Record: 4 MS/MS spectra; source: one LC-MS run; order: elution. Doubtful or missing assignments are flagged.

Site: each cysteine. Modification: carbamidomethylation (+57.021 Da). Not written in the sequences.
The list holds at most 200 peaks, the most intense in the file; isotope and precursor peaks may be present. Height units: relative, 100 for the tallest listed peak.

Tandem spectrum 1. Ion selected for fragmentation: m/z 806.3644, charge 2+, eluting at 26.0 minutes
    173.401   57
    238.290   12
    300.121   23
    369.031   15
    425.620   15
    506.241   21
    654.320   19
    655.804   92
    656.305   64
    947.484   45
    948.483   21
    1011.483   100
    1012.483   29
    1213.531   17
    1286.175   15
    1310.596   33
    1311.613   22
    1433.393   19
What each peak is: 300.12 [int. SDP] | 506.24 [y8^2+] | 654.32 [y5] | 655.80 [y11^2+] | 656.31 [y11^2+ iso1] | 947.48 [y8-64] | 948.48 [y8-64 iso1] | 1011.48 [y8] | 1012.48 [y8 iso1] | 1213.53 [y10] | 1310.60 [y11]
Possible identities:
1. VSDPSDPM[+15.9949]IQSYEK: 85%
Calculated mass: 1610.7134 Da
Species: Ferrimicrobium acidiphilum
Measured neutral mass: 1610.714 Da
Cleavage: one end was not made by the enzyme
Residues the ladder does not order: V1-D3, S5-D6, P7-I9, Q10-K14

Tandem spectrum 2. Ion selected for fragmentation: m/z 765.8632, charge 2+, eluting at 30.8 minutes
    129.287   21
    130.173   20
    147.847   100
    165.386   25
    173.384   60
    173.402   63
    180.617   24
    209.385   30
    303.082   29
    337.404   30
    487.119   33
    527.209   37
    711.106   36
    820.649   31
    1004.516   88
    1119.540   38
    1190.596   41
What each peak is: 527.21 [b5] | 1004.52 [y9] | 1119.54 [y10] | 1190.60 [y11]
Possible identities:
1. DPQADPLYGVN[+0.9840]NAR: 35%
2. DPQADPLYGVNN[+0.9840]AR: 15%
Measured neutral mass: 1529.712 Da

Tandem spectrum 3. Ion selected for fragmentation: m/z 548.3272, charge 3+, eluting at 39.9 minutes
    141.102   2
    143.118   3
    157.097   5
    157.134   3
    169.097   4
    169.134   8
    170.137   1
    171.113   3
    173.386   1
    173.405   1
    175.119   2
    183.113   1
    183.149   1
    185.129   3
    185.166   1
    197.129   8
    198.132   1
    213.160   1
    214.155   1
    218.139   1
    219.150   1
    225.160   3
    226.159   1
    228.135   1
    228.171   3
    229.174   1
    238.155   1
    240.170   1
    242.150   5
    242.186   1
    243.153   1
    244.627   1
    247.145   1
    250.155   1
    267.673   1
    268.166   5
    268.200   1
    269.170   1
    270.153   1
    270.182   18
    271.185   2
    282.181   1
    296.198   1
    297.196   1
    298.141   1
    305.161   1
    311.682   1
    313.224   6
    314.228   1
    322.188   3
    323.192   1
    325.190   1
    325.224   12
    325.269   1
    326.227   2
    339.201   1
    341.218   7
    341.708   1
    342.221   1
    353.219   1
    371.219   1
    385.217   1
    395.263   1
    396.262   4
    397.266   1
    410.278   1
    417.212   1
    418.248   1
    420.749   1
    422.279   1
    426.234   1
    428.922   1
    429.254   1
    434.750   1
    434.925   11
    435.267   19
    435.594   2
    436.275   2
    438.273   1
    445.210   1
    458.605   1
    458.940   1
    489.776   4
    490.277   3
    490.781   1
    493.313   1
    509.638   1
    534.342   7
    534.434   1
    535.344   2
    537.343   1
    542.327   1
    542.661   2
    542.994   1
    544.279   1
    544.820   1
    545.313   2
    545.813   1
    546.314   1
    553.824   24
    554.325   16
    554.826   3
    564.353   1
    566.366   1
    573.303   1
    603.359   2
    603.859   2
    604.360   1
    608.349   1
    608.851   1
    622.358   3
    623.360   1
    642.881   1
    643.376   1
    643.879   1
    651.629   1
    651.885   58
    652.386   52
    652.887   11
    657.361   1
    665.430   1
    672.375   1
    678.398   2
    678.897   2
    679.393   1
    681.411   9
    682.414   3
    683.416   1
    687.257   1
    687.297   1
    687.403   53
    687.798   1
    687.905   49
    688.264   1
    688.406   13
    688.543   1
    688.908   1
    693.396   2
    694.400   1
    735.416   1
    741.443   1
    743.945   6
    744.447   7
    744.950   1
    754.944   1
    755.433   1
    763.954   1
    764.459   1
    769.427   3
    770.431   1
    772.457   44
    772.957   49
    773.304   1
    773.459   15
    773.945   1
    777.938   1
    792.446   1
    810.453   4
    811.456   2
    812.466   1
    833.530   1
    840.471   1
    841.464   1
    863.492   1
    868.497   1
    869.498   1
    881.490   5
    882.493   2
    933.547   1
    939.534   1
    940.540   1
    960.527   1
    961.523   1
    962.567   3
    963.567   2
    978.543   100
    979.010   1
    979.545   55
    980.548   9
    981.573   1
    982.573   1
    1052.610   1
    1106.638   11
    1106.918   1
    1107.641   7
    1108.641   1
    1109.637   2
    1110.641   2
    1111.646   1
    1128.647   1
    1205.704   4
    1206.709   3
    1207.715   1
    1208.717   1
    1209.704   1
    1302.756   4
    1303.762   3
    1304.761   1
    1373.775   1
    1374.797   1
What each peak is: 141.10 [int. AP-28] | 143.12 [int. GI-28] | 157.10 [b2] | 157.13 [int. IA-28] | 169.10 [int. AP] | 169.13 [int. PV-28] | 170.14 [int. PV-28 iso1] | 171.11 [int. GI] | 175.12 [y1] | 185.13 [int. IA] | 185.17 [int. VI-28] | 197.13 [int. PV] | 198.13 [int. PV iso1] | 213.16 [int. VI] | 218.14 [y3^2+] | 219.15 [int. FV-28] | 228.17 [int. VK] | 229.17 [int. VK iso1] | 242.15 [int. GIA] | 242.19 [a3] | 243.15 [int. GIA iso1] | 247.15 [int. FV] | 267.67 [y4^2+] | 268.17 [int. APV] | 269.17 [int. APV iso1] | 270.18 [b3] | 271.19 [b3 iso1] | 282.18 [int. IAP] | 298.14 [int. PAE] | 305.16 [y2-17] | 313.22 [a4] | 314.23 [a4 iso1] | 322.19 [y2] | 323.19 [y2 iso1] | 325.22 [int. PVK] | 326.23 [int. PVK iso1] | 339.20 [int. GIAP] | 341.22 [b4] | 342.22 [b4 iso1] | 396.26 [int. APVK] | 397.27 [int. APVK iso1] | 410.28 [a5] | 418.25 [y3-17] | 422.28 [int. PVKP] | 426.23 [int. KPAE] | 438.27 [b5] | 445.21 [int. PAEF] | 458.61 [y12^3+] | 458.94 [y12^3+ iso1] | 489.78 [y8^2+] | 490.28 [y8^2+ iso1] | 490.78 [y8^2+ iso2] | 493.31 [int. PVKPA] | 534.34 [y4] | 535.34 [y4 iso1] | 537.34 [b6] | 542.33 [parent-18^3+] | 542.66 [parent-18^3+ iso1] | 542.99 [parent-18^3+ iso2] | 544.28 [int. PAEFV] | 544.82 [y9-18^2+] | 545.31 [y9-17^2+] | 545.81 [y9-17^2+ iso1] | 546.31 [y9-17^2+ iso2] | 553.82 [y9^2+] | 554.33 [y9^2+ iso1] | 554.83 [y9^2+ iso2] | 603.36 [y10^2+] | 603.86 [y10^2+ iso1] | 604.36 [y10^2+ iso2] | 622.36 [int. PVKPAE] | 623.36 [int. PVKPAE iso1] | 642.88 [y11-18^2+] | 643.38 [y11-17^2+] | 643.88 [y11-17^2+ iso1] | 651.89 [y11^2+] | 652.39 [y11^2+ iso1] | 652.89 [y11^2+ iso2] | 657.36 [int. PAEFVI] | 665.43 [b7] | 678.40 [y12-18^2+] | 678.90 [y12-18^2+ iso1] | 679.39 [y12-18^2+ iso2] | 681.41 [y5] | 682.41 [y5 iso1] | 683.42 [y5 iso2] | 687.40 [y12^2+] | 687.91 [y12^2+ iso1] | 688.41 [y12^2+ iso2] | 688.91 [y12^2+ iso3] | 743.95 [y13^2+] | 744.45 [y13^2+ iso1] | 744.95 [y13^2+ iso2] | 772.46 [y14^2+] | 772.96 [y14^2+ iso1] | 773.46 [y14^2+ iso2] | 792.45 [y6-18] | 810.45 [y6] | 811.46 [y6 iso1] | 812.47 [y6 iso2] | 833.53 [b9] | 881.49 [y7] | 882.49 [y7 iso1] | 960.53 [y8-18] | 961.52 [y8-17] | 962.57 [b10] | 963.57 [b10 iso1] | 978.54 [y8] | 979.55 [y8 iso1] | 980.55 [y8 iso2] | 1106.64 [y9] | 1107.64 [y9 iso1] | 1108.64 [y9 iso2] | 1109.64 [b11] | 1110.64 [b11 iso1] | 1111.65 [b11 iso2] | 1205.70 [y10] | 1206.71 [y10 iso1] | 1207.72 [y10 iso2] | 1208.72 [y10 iso3] | 1302.76 [y11] | 1303.76 [y11 iso1] | 1304.76 [y11 iso2]
Possible identities:
1. VGIAPVKPAEFVIFR: 99%
Calculated mass: 1641.9606 Da
Species: Ferrimicrobium acidiphilum
Measured neutral mass: 1641.960 Da
Cleavage: one end was not made by the enzyme
Residues the ladder does not order: none

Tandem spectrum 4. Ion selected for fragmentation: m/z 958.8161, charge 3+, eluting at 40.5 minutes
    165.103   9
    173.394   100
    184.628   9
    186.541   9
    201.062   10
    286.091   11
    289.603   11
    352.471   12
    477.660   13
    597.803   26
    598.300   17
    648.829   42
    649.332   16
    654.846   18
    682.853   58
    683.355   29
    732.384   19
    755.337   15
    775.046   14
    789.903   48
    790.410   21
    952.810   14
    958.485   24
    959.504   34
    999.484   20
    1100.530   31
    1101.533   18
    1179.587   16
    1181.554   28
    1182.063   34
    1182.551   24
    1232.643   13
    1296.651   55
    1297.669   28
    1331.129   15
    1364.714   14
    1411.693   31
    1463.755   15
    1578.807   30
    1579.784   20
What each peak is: 597.80 [b11^2+] | 598.30 [b11^2+ iso1] | 648.83 [y12^2+] | 649.33 [y12^2+ iso1] | 682.85 [b13^2+] | 683.36 [b13^2+ iso1] | 732.38 [b14^2+] | 789.90 [b15^2+] | 790.41 [b15^2+ iso1] | 952.81 [parent-18^3+] | 999.48 [y9] | 1100.53 [y10] | 1101.53 [y10 iso1] | 1296.65 [y12] | 1364.71 [b13] | 1411.69 [y13] | 1463.76 [b14] | 1578.81 [b15]
Possible identities:
1. VTHTLHVDSFGLGVDPVTGM[+15.9949]LYVTN[+0.9840]GK: 45%
Measured neutral mass: 2873.426 Da

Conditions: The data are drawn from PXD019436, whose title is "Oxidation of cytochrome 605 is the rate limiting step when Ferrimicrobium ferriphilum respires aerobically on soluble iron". This one is from Ferrimicrobium acidiphilum DSM 19497. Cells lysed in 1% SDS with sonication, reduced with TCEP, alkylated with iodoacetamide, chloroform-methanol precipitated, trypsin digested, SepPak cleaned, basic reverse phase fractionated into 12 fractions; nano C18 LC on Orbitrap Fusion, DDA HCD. Conditions of this sample: run type: fraction series; strain: DSM 19497; material: cells; fraction: basic reverse phase fraction 03. The digest was prepared with trypsin. Instrument = Orbitrap Fusion; fragmentation = HCD.